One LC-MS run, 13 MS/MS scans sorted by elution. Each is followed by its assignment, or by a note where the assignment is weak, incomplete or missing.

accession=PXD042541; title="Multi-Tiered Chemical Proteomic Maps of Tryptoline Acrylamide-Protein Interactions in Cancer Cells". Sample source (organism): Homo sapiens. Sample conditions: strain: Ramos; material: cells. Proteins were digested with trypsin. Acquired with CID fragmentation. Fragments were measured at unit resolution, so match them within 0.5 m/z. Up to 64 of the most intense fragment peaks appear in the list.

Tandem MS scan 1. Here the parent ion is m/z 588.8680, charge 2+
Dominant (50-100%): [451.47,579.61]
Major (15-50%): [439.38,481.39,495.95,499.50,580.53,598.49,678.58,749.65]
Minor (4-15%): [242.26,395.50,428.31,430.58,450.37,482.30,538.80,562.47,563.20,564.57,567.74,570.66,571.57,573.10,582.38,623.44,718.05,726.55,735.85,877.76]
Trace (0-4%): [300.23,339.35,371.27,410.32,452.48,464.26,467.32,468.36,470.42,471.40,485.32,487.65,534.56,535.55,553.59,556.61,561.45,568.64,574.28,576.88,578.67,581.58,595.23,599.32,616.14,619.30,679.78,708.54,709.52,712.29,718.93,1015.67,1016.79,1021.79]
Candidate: SVIQAVQK[TMTpro]
Posterior probability: 0.90
Could also be: SVLQAVQK[TMTpro] (0.10)
I/L variants: identical fragment masses.
Modified residues: a TMTpro tag on K8
Chemical formula: C46[13C]7H94N12[15N]2O15
Calculated mass: 1175.7199 Da
Bond coverage: 6 of 7
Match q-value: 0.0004
Measured neutral mass: 1175.721 Da
Peak annotations (first sequence): y1 = 451.47, y2 = 579.61, y3 = 678.58, y4 = 749.65, y5 = 877.76, y5^2 = 439.38, y6^2 = 495.95, b3 = 300.23, b4 = 428.31, b5 = 499.50, b6 = 598.49, b7 = 726.55, y2-H2O = 561.45, y2-NH3 = 562.47, b4-H2O = 410.32, b5-H2O = 481.39, b7-H2O = 708.54, b7-NH3 = 709.52, y1 iso1 = 452.48, y2 iso1 = 580.53, b6 iso1 = 599.32, y3 iso1 = 679.78

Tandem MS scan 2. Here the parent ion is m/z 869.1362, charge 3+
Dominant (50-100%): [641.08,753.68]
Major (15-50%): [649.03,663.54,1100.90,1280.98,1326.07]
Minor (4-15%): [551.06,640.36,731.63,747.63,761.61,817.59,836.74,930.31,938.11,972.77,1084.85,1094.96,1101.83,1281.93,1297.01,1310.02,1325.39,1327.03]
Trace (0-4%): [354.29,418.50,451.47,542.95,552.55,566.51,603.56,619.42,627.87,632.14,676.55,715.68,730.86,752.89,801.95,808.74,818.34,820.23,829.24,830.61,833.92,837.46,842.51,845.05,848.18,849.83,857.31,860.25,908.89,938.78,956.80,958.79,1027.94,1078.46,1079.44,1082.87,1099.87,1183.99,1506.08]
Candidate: [TMTpro]-IGQQP[Oxidation]QQPGAPPQQDYTK[TMTpro]
Posterior probability: 0.50
Could also be: [TMTpro]-IGQQPQQP[Oxidation]GAPPQQDYTK[TMTpro] (0.20)
The peaks do not settle the modification site.
Measured neutral mass: 2604.387 Da
Peak annotations (first sequence): y1 = 451.47, y2 = 552.55, y3 = 715.68, y4 = 830.61, y5 = 958.79, y8 = 1280.98, y8^2 = 641.08, y11 = 1506.08, y11^2 = 753.68, y12^2 = 817.59, y14^2 = 938.11, y17^2 = 1094.96, b1 = 418.50, b3 = 603.56, b4 = 731.63, b6 = 972.77, b7 = 1100.90, b10 = 1326.07, b10^2 = 663.54, b16^2 = 1027.94, b7 iso1 = 1101.83, y8 iso1 = 1281.93, b10 iso1 = 1327.03

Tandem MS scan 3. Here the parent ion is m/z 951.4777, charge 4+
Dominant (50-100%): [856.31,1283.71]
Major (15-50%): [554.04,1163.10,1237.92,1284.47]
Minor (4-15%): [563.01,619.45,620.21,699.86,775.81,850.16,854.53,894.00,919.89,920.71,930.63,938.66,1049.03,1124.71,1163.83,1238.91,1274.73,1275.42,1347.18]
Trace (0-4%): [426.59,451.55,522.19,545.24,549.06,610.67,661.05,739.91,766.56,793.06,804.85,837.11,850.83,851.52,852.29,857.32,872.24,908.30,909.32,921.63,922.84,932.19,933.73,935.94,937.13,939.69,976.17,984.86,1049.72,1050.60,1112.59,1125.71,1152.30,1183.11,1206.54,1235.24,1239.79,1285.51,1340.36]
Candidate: [TMTpro]-TPM[Oxidation]NSSWLPGSPMPQ[Deamidated]AQSPEEGQRPPAGDK[TMTpro]
Posterior probability: 0.35
Could also be: [TMTpro]-TPM[Oxidation]NSSWLPGSPMPQAQSPEEGQ[Deamidated]RPPAGDK[TMTpro] (0.10); [TMTpro]-TPM[Oxidation]NSSWLPGSPMPQAQ[Deamidated]SPEEGQRPPAGDK[TMTpro] (0.05); [TMTpro]-TPM[Oxidation]NSSWLPGSPMPQAQSPEEGQRPPAGDK[TMTpro] with an M+1 precursor (0.05)
The 1 Da shift has two readings: isotope or deamidation.
Measured neutral mass: 3801.882 Da
Peak annotations (first sequence): y1 = 451.55, y17^2 = 1049.03, y17^3 = 699.86, y19^2 = 1163.10, y19^3 = 775.81, y21^2 = 1235.24, y22^2 = 1283.71, y22^3 = 856.31, y23^2 = 1340.36, y23^3 = 894.00, b5 = 851.52, b6 = 938.66, b7 = 1124.71, b8 = 1237.92, b6 iso1 = 939.69, b7 iso1 = 1125.71, b8 iso1 = 1238.91

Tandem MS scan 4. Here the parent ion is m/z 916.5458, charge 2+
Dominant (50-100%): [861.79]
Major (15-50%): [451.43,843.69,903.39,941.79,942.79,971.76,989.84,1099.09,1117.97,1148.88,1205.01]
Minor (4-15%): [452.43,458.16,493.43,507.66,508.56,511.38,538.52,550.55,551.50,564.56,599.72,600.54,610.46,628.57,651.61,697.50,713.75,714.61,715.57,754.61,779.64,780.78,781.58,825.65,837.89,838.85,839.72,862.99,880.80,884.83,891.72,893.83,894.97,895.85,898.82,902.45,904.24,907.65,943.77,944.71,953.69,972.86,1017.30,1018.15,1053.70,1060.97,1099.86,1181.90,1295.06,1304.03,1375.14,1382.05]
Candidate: TLTAAAVSGAQPILSK[TMTpro]
Posterior probability: 0.99
Modified residues: a TMTpro tag on K16
Chemical formula: C75[13C]7H143N19[15N]2O25
Calculated mass: 1831.0740 Da
Bond coverage: 10 of 15
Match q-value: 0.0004
Protein match: Perilipin-3 (PLIN3, O60664)
Position in protein: 69-84
Measured neutral mass: 1831.077 Da
Peak annotations: y1 = 451.43, y2 = 538.52, y3 = 651.61, y5 = 861.79, y6 = 989.84, y7 = 1060.97, y8 = 1117.97, y9 = 1205.01, y10 = 1304.03, y11 = 1375.14, b7 = 628.57, b8 = 715.57, b10 = 843.69, b11 = 971.76, b13 = 1181.90, b14 = 1295.06, b15 = 1382.05, y8-H2O^2 = 550.55, b9-H2O = 754.61, b10-H2O = 825.65, b11-H2O = 953.69, a7 = 600.54, y1 iso1 = 452.43

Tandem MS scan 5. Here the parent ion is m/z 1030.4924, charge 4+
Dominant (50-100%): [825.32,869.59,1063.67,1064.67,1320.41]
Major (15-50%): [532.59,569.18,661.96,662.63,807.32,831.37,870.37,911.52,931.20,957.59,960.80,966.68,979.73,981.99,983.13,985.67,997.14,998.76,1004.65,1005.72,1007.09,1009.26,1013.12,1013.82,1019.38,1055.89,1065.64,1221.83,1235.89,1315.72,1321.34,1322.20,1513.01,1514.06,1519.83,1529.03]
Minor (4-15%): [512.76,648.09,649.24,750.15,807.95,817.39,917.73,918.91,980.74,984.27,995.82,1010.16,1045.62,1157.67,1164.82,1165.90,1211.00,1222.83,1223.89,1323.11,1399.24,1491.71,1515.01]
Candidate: [TMTpro]-K[TMTpro]TGQIWPNDGEGAFHGDADGSFGTPPGYGC[Carbamidomethyl]AADR with an M+2 precursor
Posterior probability: 0.90
Modified residues: a TMTpro tag on the N-terminus, a TMTpro tag on K1 and carbamidomethylation on C30
Chemical formula: C167[13C]14H264N46[15N]4O58S
Calculated mass: 4115.9317 Da
Bond coverage: 12 of 33
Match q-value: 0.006
Protein match: Breakpoint cluster region protein (BCR, P11274)
Position in protein: 409-442
Measured neutral mass: 4117.940 Da (M+2 peak)
Peak annotations: y8 = 869.59, y9 = 966.68, y10 = 1063.67, y10^2 = 532.59, y11 = 1164.82, y12 = 1221.83, y15 = 1513.01, y20^2 = 1004.65, b4^2 = 512.76, b5^2 = 569.18, b6^2 = 661.96, b9^2 = 825.32, b14^2 = 1055.89, b17^3 = 807.32, y20-H2O^2 or a4 = 995.82, y10-H2O or b25-H2O^3 = 1045.62, y10 iso1 = 1064.67, y11 iso1 = 1165.90, y12 iso1 = 1222.83, y15 iso1 = 1514.06

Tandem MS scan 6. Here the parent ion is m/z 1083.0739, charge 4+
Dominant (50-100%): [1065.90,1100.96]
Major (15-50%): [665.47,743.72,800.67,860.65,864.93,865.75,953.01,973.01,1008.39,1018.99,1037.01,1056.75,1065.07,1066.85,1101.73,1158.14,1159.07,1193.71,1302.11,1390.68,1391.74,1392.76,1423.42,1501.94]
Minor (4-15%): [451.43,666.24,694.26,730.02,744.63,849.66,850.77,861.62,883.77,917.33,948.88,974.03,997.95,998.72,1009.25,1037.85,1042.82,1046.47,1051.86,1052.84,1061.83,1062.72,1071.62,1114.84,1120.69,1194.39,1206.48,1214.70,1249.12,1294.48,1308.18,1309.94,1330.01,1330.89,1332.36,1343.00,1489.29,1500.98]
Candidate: [TMTpro]-VMSNLVEHN[Deamidated]GVLESEAGQPQALGSSGTC[Carbamidomethyl]SSLK[TMTpro]K[TMTpro] with an M+1 precursor
Posterior probability: 0.65
Measured neutral mass: 4328.266 Da (M+1 peak)
Peak annotations: y1 = 451.43, y2 = 883.77, y6 = 1330.89, y11^2 = 860.65, b5 = 849.66, b8 = 1214.70, b9^2 = 665.47, b11^2 = 743.72, b13^2 = 864.93, b16^2 = 1008.39, b17^2 = 1037.01, b18^2 = 1100.96

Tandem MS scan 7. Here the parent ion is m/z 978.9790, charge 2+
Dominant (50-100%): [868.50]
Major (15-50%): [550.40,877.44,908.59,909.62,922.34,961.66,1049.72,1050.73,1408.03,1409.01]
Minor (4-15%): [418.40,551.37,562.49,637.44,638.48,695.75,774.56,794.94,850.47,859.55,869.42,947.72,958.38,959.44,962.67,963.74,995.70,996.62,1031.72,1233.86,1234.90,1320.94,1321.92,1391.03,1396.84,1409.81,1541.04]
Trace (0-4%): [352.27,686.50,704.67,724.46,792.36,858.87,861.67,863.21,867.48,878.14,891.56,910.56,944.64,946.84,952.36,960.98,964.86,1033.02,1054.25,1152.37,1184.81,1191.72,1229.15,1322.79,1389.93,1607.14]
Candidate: [TMTpro]-LGSPDSTSPSSSPTFW
Posterior probability: 0.99
Modified residues: a TMTpro tag on the N-terminus
Chemical formula: C81[13C]7H130N18[15N]2O30
Calculated mass: 1955.9437 Da
Bond coverage: 10 of 15
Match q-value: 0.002
Protein match: Transmembrane protein 209 (TMEM209, Q96SK2)
Position in protein: 258-273
Measured neutral mass: 1955.943 Da
Peak annotations: y2 = 352.27, y4 = 550.40, y5 = 637.44, y6 = 724.46, y8 = 908.59, y9 = 995.70, b1 = 418.40, b3 = 562.49, b5 = 774.56, b6 = 861.67, b7 = 962.67, b8 = 1049.72, b10 = 1233.86, b11 = 1320.94, b12 = 1408.03, b7-H2O = 944.64, b8-H2O = 1031.72, b12-H2O = 1389.93, y5 iso1 = 638.48, b8 iso1 = 1050.73

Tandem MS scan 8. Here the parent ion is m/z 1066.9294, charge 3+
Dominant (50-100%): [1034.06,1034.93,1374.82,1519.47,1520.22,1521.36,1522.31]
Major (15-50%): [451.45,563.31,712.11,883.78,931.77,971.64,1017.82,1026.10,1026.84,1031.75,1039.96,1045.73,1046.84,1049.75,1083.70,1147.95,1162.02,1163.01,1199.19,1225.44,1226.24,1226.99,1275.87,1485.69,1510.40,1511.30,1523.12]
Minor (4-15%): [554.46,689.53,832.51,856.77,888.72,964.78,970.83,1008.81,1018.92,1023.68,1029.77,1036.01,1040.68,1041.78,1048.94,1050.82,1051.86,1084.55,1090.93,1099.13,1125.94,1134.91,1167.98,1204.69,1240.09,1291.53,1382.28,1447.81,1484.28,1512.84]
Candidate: [TMTpro]-QQQLESEQFLFFEDQLK[TMTpro]K[TMTpro] with an M+1 precursor
Posterior probability: 0.60
Could also be: [TMTpro]-QQQLESEQFLFFEDQ[Deamidated]LK[TMTpro]K[TMTpro] (0.40)
The 1 Da shift has two readings: isotope or deamidation.
Protein match: AMSH-like protease (STAMBPL1, Q96FJ0)
Position in protein: 169-186
Measured neutral mass: 3197.766 Da (M+1 peak)
Peak annotations (first sequence): y1 = 451.45, y2 = 883.78, y4^2 = 563.31, y5 = 1240.09, y9^2 = 888.72, y11^2 = 1026.10, y12^2 = 1090.93, b3 = 689.53, b5 = 931.77, b8 = 1275.87, b9^2 = 712.11

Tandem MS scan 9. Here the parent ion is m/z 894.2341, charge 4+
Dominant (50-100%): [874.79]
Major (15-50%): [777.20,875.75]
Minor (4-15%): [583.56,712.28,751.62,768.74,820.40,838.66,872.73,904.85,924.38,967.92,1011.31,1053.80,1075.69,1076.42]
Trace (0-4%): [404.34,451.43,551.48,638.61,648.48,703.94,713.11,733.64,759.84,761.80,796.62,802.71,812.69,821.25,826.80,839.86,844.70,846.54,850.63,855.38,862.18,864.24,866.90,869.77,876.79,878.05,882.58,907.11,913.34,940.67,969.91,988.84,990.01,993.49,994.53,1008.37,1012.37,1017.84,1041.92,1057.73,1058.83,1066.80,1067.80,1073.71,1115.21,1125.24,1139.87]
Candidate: [TMTpro]-VFSISSQNQQESSVPEVPDVAHLPLEK[TMTpro] with an M+1 precursor
Posterior probability: 0.95
Modified residues: a TMTpro tag on the N-terminus and a TMTpro tag on K27
Chemical formula: C146[13C]14H256N36[15N]4O51
Calculated mass: 3571.9019 Da
Bond coverage: 11 of 26
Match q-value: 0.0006
Protein match: PHD finger protein 20-like protein 1 (PHF20L1, A8MW92)
Position in protein: 442-468
Measured neutral mass: 3572.907 Da (M+1 peak)
Peak annotations: y1 = 451.43, y10^2 = 712.28, y13^2 = 874.79, y14^2 = 924.38, y16^2 = 1011.31, b1 = 404.34, b2 = 551.48, b3 = 638.61, b4 = 751.62, b5 = 838.66, b7 = 1053.80, b11^2 = 777.20, b5 iso1 = 839.86

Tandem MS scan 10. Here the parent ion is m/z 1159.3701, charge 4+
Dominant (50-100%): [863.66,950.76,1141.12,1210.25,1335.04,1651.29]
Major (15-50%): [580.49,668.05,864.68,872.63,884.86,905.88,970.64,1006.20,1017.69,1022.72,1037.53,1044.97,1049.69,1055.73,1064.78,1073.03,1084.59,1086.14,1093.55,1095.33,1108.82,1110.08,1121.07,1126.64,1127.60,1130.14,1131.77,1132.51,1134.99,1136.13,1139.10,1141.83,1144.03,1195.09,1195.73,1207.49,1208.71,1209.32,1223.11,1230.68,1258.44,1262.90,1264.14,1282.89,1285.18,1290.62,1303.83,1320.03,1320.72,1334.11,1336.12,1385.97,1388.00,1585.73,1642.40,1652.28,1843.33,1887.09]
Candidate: SK[TMTpro]PSEPIQPVNTWEISSLPSSTVTSETLPSSLSPSVEK[TMTpro]
Posterior probability: 0.90
Modified residues: a TMTpro tag on K2 and a TMTpro tag on K38
Chemical formula: C192[13C]14H335N45[15N]4O70
Calculated mass: 4633.4511 Da
Bond coverage: 8 of 37
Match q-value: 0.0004
Protein match: Disks large homolog 1 (DLG1, Q12959)
Position in protein: 70-107
Measured neutral mass: 4633.451 Da
Peak annotations: y2 = 580.49, y5 = 863.66, y6 = 950.76, y10 = 1335.04, y10^2 = 668.05, y19^2 = 1121.07, b15^2 = 1006.20, b16^2 = 1049.69, b17^2 = 1093.55, b28^2 = 1651.29, b32^2 = 1843.33, y5 iso1 = 864.68

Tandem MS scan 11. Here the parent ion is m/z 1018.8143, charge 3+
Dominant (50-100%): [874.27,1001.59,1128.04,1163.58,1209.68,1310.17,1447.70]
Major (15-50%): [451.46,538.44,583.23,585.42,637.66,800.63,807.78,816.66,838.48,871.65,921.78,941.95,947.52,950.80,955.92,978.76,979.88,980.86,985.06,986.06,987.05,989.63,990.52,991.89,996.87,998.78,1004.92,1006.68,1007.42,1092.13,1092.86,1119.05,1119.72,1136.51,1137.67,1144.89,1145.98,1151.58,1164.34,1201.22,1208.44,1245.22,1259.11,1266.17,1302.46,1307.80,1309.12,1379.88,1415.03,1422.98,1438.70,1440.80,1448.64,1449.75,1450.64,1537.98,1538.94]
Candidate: [TMTpro]-FLELNSEQN[Deamidated]HDDYC[Carbamidomethyl]LAYVFTDR
Posterior probability: 0.45
Could also be: [TMTpro]-FLELNSEQ[Deamidated]NHDDYC[Carbamidomethyl]LAYVFTDR (0.35)
The peaks do not settle the modification site.
Measured neutral mass: 3053.421 Da
Peak annotations (first sequence): y4 = 538.44, y6 = 800.63, y7 = 871.65, y10 = 1307.80, y21^2 = 1302.46, b5 = 921.78, b12^2 = 874.27, b13^2 = 955.92, b15^2 = 1092.86, b16^2 = 1128.04, b17^2 = 1209.68, b18^2 = 1259.11, b21^2 = 1440.80, b6-H2O = 990.52, b16-H2O^2 = 1119.05

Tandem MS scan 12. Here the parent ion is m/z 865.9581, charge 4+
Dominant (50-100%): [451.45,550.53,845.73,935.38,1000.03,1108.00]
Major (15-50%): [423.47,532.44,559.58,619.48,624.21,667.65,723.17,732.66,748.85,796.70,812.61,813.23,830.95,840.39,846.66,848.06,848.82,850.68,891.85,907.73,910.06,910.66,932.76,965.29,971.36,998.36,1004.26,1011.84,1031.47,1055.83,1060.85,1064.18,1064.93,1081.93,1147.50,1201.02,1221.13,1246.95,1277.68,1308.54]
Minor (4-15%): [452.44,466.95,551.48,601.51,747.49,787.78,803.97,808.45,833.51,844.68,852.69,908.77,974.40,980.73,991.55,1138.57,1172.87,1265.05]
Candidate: [TMTpro]-GGLSLLSQ[Deamidated]GESEESSAQGSALFLGGNEVK[TMTpro]
Posterior probability: 0.45
Could also be: [TMTpro]-GGLSLLSQGESEESSAQ[Deamidated]GSALFLGGNEVK[TMTpro] (0.30)
The peaks do not settle the modification site.
Measured neutral mass: 3459.803 Da
Peak annotations (first sequence): y1 = 451.45, y2 = 550.53, y5 = 850.68, y6 = 907.73, y13^2 = 812.61, y14^2 = 848.06, y15^2 = 891.85, y16^2 = 935.38, y18^2 = 1064.18, y19^2 = 1108.00, y21^2 = 1201.02, b4 = 619.48, b5 = 732.66, b6 = 845.73, b7 = 932.76, b14^2 = 840.39, b21^2 = 1147.50, b4-H2O = 601.51, b16-H2O^2 = 910.66, b3 or y2-H2O = 532.44, y1 iso1 = 452.44, y2 iso1 = 551.48, b6 iso1 = 846.66, y6 iso1 = 908.77

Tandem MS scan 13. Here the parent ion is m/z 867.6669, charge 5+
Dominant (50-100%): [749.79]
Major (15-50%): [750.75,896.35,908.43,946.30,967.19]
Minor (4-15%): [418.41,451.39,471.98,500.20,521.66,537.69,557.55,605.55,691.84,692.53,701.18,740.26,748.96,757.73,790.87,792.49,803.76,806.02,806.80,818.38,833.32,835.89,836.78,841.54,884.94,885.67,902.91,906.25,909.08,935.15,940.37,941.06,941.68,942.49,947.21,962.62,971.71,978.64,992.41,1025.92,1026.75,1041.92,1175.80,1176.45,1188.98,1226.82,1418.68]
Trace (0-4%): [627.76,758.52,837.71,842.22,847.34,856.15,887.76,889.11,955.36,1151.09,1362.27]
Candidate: [TMTpro]-LPELQGVETELC[Carbamidomethyl]YNVNWTAEALPSAEETK[TMTpro]K[TMTpro] with an M+2 precursor
Posterior probability: 0.90
Could also be: [TMTpro]-LPELQGVETELC[Carbamidomethyl]YN[Deamidated]VNWTAEALPSAEETK[TMTpro]K[TMTpro] with an M+1 precursor (0.05)
The 1 Da shift has two readings: isotope or deamidation.
Modified residues: a TMTpro tag on the N-terminus, carbamidomethylation on C12, a TMTpro tag on K29 and a TMTpro tag on K30
Chemical formula: C174[13C]21H310N40[15N]6O61S
Calculated mass: 4331.2817 Da
Bond coverage: 9 of 29
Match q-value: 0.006
Protein match: Phosphoribosylformylglycinamidine synthase (PFAS, O15067)
Position in protein: 30-59
Measured neutral mass: 4333.298 Da (M+2 peak)
Peak annotations (first sequence): y1 = 451.39, y8^2 = 749.79, y9^2 = 806.02, y10^2 = 841.54, y12^2 = 941.68, b1 = 418.41, b5 = 885.67, b15^2 = 1025.92, b17^2 = 1175.80, b4 or b11^2 = 757.73